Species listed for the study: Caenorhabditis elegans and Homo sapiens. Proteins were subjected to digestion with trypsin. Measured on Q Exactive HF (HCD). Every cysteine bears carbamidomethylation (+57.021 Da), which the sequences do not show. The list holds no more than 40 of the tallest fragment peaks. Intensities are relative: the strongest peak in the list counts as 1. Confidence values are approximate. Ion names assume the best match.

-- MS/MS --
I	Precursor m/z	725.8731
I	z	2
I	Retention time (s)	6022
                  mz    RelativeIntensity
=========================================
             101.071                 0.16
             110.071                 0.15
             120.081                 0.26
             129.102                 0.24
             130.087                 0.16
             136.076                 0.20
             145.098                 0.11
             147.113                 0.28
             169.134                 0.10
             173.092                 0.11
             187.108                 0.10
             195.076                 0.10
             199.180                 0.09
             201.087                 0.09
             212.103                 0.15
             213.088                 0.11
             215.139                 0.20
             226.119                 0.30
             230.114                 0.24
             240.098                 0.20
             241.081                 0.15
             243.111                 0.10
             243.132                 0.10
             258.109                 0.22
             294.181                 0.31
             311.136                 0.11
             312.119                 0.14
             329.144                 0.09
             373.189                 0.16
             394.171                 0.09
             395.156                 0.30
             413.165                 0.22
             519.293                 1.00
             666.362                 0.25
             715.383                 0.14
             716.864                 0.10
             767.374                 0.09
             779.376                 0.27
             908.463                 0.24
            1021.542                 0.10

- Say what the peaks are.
  147.11 = y1 +K, 294.18 = y2 +F, 519.29 = y4 +PQ, 666.36 = y5 +F, 908.46 = y7 +NQ, 1021.54 = y8 +I, 258.11 = b2 +QE, 329.14 = b3 +A, 129.10 = y1-H2O, 130.09 = y1-NH3, 240.10 = b2-H2O, 241.08 = b2-NH3, 311.14 = b3-H2O, 312.12 = b3-NH3, 413.17 = b4-NH3, 767.37 = b7-H2O, 101.07 = a1, 230.11 = a2, 716.86 = prec-H2O²⁺, 145.10 = internal AT-CO, 173.09 = internal AT, 201.09 = internal EA, 215.14 = internal TI, 226.12 = internal PQ, 243.11 = internal NQ, 373.19 = internal QFP, 120.08 = Imm-F

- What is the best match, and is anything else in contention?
  1. QEATINQFPQFK (confidence 0.99)